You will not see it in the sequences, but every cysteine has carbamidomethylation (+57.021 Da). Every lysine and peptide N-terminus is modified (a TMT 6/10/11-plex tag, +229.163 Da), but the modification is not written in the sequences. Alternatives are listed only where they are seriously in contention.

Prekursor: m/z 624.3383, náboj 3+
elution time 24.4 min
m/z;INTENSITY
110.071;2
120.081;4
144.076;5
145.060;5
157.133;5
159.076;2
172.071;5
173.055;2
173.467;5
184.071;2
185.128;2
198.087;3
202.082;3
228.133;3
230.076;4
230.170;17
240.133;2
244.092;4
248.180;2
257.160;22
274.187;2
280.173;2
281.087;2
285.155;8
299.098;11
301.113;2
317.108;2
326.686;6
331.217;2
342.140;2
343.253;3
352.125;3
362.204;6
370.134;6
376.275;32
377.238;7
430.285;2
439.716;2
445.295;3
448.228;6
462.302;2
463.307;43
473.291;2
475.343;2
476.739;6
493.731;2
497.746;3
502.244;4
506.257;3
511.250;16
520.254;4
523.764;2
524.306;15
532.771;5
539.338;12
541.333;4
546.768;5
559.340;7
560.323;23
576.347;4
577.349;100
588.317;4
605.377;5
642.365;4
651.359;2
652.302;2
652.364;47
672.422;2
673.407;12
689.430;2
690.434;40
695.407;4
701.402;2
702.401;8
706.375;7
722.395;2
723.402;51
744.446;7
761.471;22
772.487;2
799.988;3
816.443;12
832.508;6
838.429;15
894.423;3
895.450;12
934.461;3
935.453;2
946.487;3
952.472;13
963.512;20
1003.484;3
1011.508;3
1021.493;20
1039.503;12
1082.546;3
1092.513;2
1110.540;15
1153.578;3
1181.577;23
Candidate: FFQAN(+0.98)GGSAALNSK
Reliability: 99%
Elemental formula: C78[13C]8H133N19[15N]2O25
Error: -3.2 ppm
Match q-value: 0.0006
Source protein: ARF GTPase activator-like protein (CTHT_0038820, G0S3T9)
Organism: Chaetomium thermophilum
Observed mass: 1869.993 Da
Peak assignments:
- y1, 376.275
- y2, 463.307
- y3, 577.349
- y4, 690.434
- y5, 761.471
- y6, 832.508
- b1, 377.238
- b2, 524.306
- b3, 652.364
- b4, 723.402
- b5, 838.429
- b6, 895.450
- b7, 952.472
- b8, 1039.503
- b9, 1110.540
- b10, 1181.577
- y2-H2O, 445.295
- y3-H2O, 559.340
- y3-NH3, 560.323
- y3-H2O++, 280.173
- y4-H2O, 672.422
- y4-NH3, 673.407
- y5-NH3, 744.446
- b4-NH3, 706.375
- b7-H2O, 934.461
- b7-NH3, 935.453
- b8-H2O, 1021.493
- a4, 695.407
- a8, 1011.508
- a9, 1082.546
- a10, 1153.578
- int. GS, 145.060
- int. AL-CO, 157.133
- int. SA, 159.076
- int. N(+0.98)G, 173.055
- int. NS-H2O, 184.071
- int. AL, 185.128
- int. NS, 202.082
- int. LN, 228.133
- int. N(+0.98)GG, 230.076
- int. AN(+0.98)G, 244.092
- int. AN(+0.98)GG, 301.113
- int. N(+0.98)GGS, 317.108
- immonium F, 120.081
- intact tag, 230.170

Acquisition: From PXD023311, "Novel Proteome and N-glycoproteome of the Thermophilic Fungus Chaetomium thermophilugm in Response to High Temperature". Sample: Thermochaetoides thermophila. The sample: strain: CGMCC 3.17990; material: mycelium; medium: CCM medium; time: 3 days growth; temperature: 30, 50 and 55 °C mixed in one TMT set; fraction: 13. The digesting enzyme was trypsin. Data were collected with HCD fragmentation on Q Exactive Plus.